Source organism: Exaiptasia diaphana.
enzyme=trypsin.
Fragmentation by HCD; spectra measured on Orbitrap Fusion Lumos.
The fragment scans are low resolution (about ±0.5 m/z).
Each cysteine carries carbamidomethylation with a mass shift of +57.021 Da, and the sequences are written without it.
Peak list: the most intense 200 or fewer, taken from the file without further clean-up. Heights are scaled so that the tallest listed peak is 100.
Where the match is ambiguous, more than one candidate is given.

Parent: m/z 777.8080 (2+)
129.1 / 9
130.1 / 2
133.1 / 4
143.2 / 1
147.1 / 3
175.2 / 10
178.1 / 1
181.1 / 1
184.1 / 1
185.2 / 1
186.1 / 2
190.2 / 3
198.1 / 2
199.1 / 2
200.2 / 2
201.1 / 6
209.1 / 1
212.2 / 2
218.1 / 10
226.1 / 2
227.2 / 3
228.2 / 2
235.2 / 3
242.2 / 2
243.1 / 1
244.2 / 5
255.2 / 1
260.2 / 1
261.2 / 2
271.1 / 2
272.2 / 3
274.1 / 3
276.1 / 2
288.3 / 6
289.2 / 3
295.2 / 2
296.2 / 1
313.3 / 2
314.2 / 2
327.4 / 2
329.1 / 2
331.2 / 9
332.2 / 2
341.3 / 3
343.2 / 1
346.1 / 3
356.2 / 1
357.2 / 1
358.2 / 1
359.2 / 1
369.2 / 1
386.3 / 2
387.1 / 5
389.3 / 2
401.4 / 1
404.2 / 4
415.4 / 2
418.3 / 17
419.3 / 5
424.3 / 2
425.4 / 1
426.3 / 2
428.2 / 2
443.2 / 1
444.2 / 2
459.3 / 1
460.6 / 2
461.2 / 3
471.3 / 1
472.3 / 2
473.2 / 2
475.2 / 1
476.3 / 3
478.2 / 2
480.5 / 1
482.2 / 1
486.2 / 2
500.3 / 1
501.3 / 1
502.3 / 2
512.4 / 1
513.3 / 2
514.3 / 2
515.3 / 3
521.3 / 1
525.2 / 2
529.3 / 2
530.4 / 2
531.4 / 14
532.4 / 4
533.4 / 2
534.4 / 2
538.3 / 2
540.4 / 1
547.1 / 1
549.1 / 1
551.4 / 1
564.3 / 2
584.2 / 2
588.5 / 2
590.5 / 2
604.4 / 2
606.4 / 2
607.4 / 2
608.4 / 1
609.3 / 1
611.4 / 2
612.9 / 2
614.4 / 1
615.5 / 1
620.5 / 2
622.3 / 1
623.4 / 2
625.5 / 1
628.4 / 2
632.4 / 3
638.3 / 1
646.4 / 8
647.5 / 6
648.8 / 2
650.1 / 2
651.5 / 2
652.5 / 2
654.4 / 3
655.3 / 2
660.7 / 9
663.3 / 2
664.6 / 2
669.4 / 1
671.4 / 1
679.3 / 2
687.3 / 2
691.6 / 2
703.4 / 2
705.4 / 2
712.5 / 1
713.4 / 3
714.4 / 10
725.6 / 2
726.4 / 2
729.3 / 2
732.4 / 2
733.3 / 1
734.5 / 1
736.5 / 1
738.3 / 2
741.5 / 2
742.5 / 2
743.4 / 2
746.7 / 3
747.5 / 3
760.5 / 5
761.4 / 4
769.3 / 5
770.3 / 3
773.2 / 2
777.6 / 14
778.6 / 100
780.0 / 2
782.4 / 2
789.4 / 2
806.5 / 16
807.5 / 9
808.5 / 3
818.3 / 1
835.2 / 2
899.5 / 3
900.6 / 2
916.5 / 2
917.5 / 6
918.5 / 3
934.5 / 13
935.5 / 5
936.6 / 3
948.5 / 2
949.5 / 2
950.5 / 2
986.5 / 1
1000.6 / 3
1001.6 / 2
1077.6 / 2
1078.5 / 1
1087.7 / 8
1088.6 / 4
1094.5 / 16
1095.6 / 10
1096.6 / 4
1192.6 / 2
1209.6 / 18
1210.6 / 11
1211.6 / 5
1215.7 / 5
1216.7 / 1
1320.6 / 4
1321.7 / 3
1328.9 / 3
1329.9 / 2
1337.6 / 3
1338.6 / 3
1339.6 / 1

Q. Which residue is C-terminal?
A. Arginine (R)

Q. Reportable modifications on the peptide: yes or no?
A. Nope.

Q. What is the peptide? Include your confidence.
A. GCQDCQCDISGVR
Assignment confidence: 0.99

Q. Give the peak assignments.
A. 175.2: y_1; 190.2: a_2; 200.2: b_2-H2O; 218.1: b_2; 313.3: y_3-H2O; 329.1: b_3-NH3; 331.2: y_3; 346.1: b_3; 418.3: y_4; 419.3: y_4 isotope; 443.2: b_4-H2O; 444.2: b_4-NH3; 461.2: b_4; 513.3: y_5-H2O; 531.4: y_5; 532.4: y_5 isotope; 628.4: y_6-H2O; 646.4: y_6; 806.5: y_7; 807.5: y_7 isotope; 916.5: y_8-H2O; 934.5: y_8; 935.5: y_8 isotope; 1094.5: y_9; 1095.6: y_9 isotope; 1209.6: y_10; 1210.6: y_10 isotope; 1320.6: y_11-NH3; 1321.7: y_11-NH3 isotope; 1337.6: y_11; 1338.6: y_11 isotope

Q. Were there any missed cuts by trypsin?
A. No.

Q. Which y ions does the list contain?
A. y1, y3, y4, y5, y6, y7, y8, y9, y10 and y11.

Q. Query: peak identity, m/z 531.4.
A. m/z 531.4 = y_5; the last 5 residues (ISGVR), charge 1+.

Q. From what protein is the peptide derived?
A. Laminin subunit alpha-1 (A0A913YU16), residues 1520 to 1532.